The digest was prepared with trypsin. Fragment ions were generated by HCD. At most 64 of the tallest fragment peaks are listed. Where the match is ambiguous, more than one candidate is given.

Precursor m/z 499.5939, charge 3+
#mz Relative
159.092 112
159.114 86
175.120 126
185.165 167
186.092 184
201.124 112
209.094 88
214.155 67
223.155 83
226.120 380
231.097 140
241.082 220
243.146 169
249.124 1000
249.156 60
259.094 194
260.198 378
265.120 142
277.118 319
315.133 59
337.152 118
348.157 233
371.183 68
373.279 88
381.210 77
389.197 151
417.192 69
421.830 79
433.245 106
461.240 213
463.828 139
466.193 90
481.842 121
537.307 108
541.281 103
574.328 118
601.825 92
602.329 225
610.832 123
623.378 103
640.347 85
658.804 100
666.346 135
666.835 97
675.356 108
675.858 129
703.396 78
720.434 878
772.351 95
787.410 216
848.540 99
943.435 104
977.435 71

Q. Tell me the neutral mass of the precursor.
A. Take the m/z, subtract 1.00728, multiply what remains by 3, and you get 1495.760 Da.

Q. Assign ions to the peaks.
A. [(260.198, "y2 +LK"), (373.279, "y3 +I"), (623.378, "y5 +SY"), (720.434, "y6 +P"), (848.540, "y7 +K"), (610.832, "y10++ +EEN"), (675.356, "y11++ +E"), (277.118, "b2 +FE"), (703.396, "y6-NH3"), (537.307, "y9-H2O++"), (601.825, "y10-H2O++"), (666.346, "y11-H2O++"), (666.835, "b11-H2O++"), (249.124, "a2"), (231.097, "EE-CO internal"), (241.082, "EE-H2O internal"), (243.146, "NK internal"), (259.094, "EE internal"), (348.157, "PSY internal"), (461.240, "PSYI internal"), (574.328, "PSYIL internal"), (675.858, "y11++ isotope")]

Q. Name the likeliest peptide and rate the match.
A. FEEENKPSYILK, 99%

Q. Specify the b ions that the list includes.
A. b2.

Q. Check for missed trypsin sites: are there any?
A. None were missed.

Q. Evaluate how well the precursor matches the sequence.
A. The calculated m/z comes out at 499.5926, for an error of +2.7 ppm.

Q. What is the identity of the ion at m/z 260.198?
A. The m/z 260.198 peak is y2, meaning the last 2 residues (LK), charge 1+.